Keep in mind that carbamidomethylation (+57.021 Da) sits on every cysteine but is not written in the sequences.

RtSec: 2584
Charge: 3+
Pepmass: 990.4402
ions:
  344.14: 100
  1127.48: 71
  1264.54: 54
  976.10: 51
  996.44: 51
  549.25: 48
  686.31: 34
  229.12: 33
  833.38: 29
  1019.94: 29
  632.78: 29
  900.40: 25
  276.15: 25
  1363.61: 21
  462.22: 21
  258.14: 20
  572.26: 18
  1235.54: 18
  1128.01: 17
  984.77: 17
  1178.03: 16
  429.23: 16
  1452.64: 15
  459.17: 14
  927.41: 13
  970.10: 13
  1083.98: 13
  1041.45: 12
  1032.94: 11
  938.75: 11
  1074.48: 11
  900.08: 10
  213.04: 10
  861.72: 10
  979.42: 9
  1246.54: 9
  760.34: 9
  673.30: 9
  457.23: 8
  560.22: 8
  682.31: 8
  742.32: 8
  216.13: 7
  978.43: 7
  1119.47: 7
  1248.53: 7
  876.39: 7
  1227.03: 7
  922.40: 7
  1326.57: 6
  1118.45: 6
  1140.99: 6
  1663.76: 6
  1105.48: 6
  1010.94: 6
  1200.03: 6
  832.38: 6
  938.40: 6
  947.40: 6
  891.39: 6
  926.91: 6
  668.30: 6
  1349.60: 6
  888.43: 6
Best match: LDDLDTSK[Carbamyl]GECSGGKVHMYFHSGEEK - 0.50; else LDDLDTSKGECSGGK[Carbamyl]VHMYFHSGEEK - 0.35; else something unlisted - 0.15
Protein match: Superoxide dismutase copper/zinc binding domain-containing protein (DPMN_117744, A0A9D4JL19); Protein positions: 63-88
Peak identities, assuming the first:
mz,ion
229.12,b(2)
258.14,y(2)-H2O
276.15,y(2)
344.14,b(3)
429.23,a(4)
457.23,b(4)
459.17,internal DDLD
462.22,y(4)
549.25,y(5)
572.26,b(5)
632.78,y(10)++
668.30,y(6)-H2O
673.30,b(6)
682.31,y(11)++
686.31,y(6)
742.32,b(7)-H2O
760.34,b(7)
833.38,y(7)
926.91,y(16)++
927.41,y(16)++ 13C
978.43,y(8)-H2O
984.77,precursor-NH3+++
996.44,y(8)
1010.94,y(18)-H2O++
1019.94,y(18)++
1127.48,y(9)
1246.54,y(10)-H2O
1248.53,y(22)-NH3++
1264.54,y(10)
1363.61,y(11)

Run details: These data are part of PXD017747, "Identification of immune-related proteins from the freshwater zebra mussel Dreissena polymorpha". The sample was taken from Dreissena polymorpha. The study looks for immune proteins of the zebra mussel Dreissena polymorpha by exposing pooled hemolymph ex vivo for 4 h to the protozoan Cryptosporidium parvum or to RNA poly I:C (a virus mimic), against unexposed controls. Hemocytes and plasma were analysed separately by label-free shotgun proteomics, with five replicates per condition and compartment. The enzyme used for digestion was trypsin. Source instrument: Q Exactive HF.